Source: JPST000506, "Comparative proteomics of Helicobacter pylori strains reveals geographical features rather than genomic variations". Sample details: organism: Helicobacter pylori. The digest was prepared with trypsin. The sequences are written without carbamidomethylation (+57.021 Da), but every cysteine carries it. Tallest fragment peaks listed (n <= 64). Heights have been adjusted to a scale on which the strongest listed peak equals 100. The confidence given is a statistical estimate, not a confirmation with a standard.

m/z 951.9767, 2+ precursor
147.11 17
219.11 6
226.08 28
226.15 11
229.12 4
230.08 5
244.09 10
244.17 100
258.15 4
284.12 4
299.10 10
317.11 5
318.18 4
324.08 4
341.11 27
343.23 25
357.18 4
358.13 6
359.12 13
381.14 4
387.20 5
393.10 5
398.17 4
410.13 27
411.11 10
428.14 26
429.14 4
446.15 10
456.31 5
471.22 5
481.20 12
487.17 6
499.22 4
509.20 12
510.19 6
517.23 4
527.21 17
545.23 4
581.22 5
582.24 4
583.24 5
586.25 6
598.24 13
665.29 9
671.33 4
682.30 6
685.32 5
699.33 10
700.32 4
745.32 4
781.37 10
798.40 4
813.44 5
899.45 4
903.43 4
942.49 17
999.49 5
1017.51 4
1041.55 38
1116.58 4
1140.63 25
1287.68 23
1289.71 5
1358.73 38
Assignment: ENDSVAFVVENNEIVPK 99%
PTMs: none | Molecular formula: C83H131N21O30 | Precursor mass error: +0.9 ppm | Share of listed intensity explained: 71% | Cleavages seen: 13 of 16 | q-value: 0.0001 | Organism: Helicobacter pylori | Observed mass: 1901.939 Da | Order not shown by the fragments: E1-N2, N11-E13
Fragment ions: y1 (147.11) | int AF (219.11) | b2-H2O (226.08) | y2-H2O (226.15) | int VE (229.12) | int ND (230.08) | b2 (244.09) | y2 (244.17) | int SVA (258.15) | int NDS-H2O (299.10) | int NDS (317.11) | int VAF (318.18) | b3-H2O (341.11) | y3 (343.23) | int NEI (357.18) | int ENN (358.13) | b3 (359.12) | b4-H2O (428.14) | b4 (446.15) | y4 (456.31) | int NNEI (471.22) | b5-H2O (527.21) | b5 (545.23) | b6-H2O (598.24) | b7-H2O (745.32) | y7 (813.44) | y8 (942.49) | y9 (1041.55) | y10 (1140.63) | y11 (1287.68) | y12 (1358.73)